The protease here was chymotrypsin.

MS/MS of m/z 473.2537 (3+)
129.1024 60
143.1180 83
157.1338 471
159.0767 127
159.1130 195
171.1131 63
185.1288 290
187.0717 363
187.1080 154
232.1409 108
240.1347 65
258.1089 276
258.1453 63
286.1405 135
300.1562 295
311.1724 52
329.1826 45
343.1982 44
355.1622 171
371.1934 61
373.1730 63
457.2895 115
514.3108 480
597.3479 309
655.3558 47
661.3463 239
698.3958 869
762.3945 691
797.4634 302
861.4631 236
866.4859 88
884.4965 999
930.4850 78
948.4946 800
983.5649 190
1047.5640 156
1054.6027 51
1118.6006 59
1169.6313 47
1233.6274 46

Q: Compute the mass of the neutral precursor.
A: Using (m/z − 1.00728) × 3, the mass is 1416.739 Da.

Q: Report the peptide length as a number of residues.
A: 14 amino acid residues.

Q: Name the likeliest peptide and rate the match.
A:
1. LADAVSVTM[Oxidation]GPKGR	99%

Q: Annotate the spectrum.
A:
m/z 232.1409: y2+
m/z 457.2895: y4+
m/z 514.3108: y5+
m/z 661.3463: y6+
m/z 762.3945: y7+
m/z 861.4631: y8+
m/z 948.4946: y9+
m/z 1047.5640: y10+
m/z 1118.6006: y11+
m/z 1233.6274: y12+
m/z 185.1288: b2+
m/z 300.1562: b3+
m/z 371.1934: b4+
m/z 597.3479: y6-CH4SO+
m/z 698.3958: y7-CH4SO+
m/z 797.4634: y8-CH4SO+
m/z 884.4965: y9-CH4SO+
m/z 930.4850: y9-H2O+
m/z 983.5649: y10-CH4SO+
m/z 1054.6027: y11-CH4SO+
m/z 1169.6313: y12-CH4SO+
m/z 157.1338: a2+
m/z 343.1982: a4+
m/z 143.1180: AV-CO internal
m/z 159.0767: AD-CO internal
m/z 159.1130: VS-CO internal
m/z 171.1131: AV internal
m/z 187.0717: AD internal
m/z 187.1080: VS internal
m/z 240.1347: AVS-H2O internal
m/z 258.1089: ADA internal
m/z 258.1453: AVS internal
m/z 286.1405: DAV internal
m/z 373.1730: DAVS internal

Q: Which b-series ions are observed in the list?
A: b2, b3 and b4.